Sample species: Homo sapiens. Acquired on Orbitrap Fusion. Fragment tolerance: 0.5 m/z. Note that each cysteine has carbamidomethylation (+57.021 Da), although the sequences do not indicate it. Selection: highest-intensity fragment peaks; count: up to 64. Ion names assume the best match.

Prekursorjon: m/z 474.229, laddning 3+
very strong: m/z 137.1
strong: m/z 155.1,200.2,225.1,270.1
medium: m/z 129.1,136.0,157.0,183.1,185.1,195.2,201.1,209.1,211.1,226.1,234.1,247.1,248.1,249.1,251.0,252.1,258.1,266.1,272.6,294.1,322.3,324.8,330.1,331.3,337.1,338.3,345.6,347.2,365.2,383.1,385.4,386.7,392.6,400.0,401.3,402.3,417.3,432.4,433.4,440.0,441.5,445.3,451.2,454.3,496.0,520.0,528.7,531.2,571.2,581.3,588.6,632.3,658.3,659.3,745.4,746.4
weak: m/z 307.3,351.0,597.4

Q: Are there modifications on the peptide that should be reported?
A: Affirmative: a heavy SILAC label on K13.

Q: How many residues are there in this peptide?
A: Residue count: 13.

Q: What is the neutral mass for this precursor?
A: From (m/z − 1.00728) × 3 we get 1419.665 Da.

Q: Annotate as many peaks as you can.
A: y1 +K[+8.0142] 155.1, y2 +D 270.1, y3 +M 401.3, y5 +GL 571.2, y6 +S 658.3, y7 +S 745.4, y10(2+) +SSH 528.7, y11(2+) +H 597.4, b3 +NLH 365.2, b3(2+) 183.1, b9(2+) 454.3, y1-H2O 137.1, b2-NH3 211.1, a2 200.2, y6 M+1 659.3, y7 M+1 746.4

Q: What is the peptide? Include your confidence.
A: NLHSSHSSGLMDK[+8.0142] (near certain, 99%)